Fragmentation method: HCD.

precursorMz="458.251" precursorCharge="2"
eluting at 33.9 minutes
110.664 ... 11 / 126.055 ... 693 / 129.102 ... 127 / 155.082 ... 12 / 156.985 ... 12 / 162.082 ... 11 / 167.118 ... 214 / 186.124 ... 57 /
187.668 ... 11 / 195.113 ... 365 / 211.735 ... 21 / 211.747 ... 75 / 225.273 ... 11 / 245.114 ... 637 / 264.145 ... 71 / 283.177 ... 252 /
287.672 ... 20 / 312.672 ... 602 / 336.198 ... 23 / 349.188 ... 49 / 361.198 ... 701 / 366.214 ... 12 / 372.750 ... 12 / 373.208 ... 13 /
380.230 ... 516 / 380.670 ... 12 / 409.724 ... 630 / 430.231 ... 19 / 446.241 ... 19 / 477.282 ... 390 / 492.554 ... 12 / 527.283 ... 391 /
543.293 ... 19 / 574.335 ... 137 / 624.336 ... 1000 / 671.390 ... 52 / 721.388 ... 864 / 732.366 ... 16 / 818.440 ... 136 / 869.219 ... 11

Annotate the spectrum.
| m/z | ion |
|---|---|
| 245.114 | y2 |
| 373.208 | y3 |
| 430.231 | y4 |
| 527.283 | y5 |
| 264.145 | y5++ |
| 624.336 | y6 |
| 312.672 | y6++ |
| 721.388 | y7 |
| 361.198 | y7++ |
| 818.440 | y8 |
| 409.724 | y8++ |
| 195.113 | b2 |
| 543.293 | b6 |
| 671.390 | b7 |
| 336.198 | b7++ |
| 167.118 | a2 |
| 155.082 | PG internal |
| 186.124 | GK internal |
| 283.177 | PGK internal |
| 349.188 | PPPG internal |
| 380.230 | PPGK internal |
| 446.241 | PPPPG internal |
| 477.282 | PPPGK internal |
| 574.335 | PPPPGK internal |

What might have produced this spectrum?
1. PPPPPGKPQ[Deamidated] - very high

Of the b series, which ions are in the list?
b2, b6 and b7.